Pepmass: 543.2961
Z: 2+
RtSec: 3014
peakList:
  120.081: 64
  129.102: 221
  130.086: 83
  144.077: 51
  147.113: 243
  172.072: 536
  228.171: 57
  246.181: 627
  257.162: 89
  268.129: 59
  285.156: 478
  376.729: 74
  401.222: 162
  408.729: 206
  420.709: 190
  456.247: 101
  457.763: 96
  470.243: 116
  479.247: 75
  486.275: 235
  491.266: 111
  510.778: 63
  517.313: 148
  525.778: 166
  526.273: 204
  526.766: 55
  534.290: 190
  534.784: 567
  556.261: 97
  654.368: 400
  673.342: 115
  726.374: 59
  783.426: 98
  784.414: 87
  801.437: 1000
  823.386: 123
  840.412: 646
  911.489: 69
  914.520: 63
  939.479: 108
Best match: NGIFHRDVK
Posterior probability: 0.99
Modifications: none
Matched intensity: 85%
Cleavages seen: 7 of 8
Peak assignments: [(120.081, "immonium F"), (129.102, "y1-H2O"), (130.086, "y1-NH3"), (144.077, "a2"), (147.113, "y1"), (172.072, "b2"), (228.171, "y2-H2O"), (246.181, "y2"), (257.162, "a3"), (268.129, "b3-NH3"), (285.156, "b3"), (401.222, "y6++"), (420.709, "b7++"), (457.763, "y7++"), (470.243, "b8++"), (486.275, "y8++"), (517.313, "y4"), (534.290, "precursor-H2O++"), (534.784, "precursor-NH3++"), (556.261, "int. FHRD"), (654.368, "y5"), (783.426, "y6-H2O"), (784.414, "y6-NH3"), (801.437, "y6"), (823.386, "b7-NH3"), (840.412, "b7"), (911.489, "a8"), (914.520, "y7"), (939.479, "b8")]

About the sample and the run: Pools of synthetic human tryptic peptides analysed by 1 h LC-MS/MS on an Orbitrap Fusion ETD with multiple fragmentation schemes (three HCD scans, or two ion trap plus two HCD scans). Fragmentation mode: HCD. No biological sample was used; the peptides were synthesised.